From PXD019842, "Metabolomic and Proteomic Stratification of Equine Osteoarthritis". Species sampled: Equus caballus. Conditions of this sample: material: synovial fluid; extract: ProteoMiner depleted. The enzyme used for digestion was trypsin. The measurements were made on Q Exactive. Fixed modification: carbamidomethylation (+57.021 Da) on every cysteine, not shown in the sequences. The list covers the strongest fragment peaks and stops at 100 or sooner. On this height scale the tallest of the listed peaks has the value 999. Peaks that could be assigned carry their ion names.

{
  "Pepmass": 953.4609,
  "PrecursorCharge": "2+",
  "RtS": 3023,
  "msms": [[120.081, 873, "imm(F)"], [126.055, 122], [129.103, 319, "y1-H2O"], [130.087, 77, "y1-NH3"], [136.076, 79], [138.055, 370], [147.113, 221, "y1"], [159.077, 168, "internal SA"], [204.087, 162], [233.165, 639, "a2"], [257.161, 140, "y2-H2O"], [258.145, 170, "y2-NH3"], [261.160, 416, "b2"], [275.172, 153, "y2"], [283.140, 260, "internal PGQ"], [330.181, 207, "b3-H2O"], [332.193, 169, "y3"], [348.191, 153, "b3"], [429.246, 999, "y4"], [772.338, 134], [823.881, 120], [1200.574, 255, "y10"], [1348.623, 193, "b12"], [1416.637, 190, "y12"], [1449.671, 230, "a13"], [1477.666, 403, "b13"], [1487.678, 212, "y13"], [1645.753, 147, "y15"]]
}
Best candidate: FLSAATDGNRWEEPGQK
Confidence: 0.99
Close rivals: -
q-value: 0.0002
From protein: Complement C3 (C3, F7BTW7)
Species: Equus caballus
Observed mass: 1904.907 Da
Stretches of unproven order: F1-L2, T6-D7, G8-E12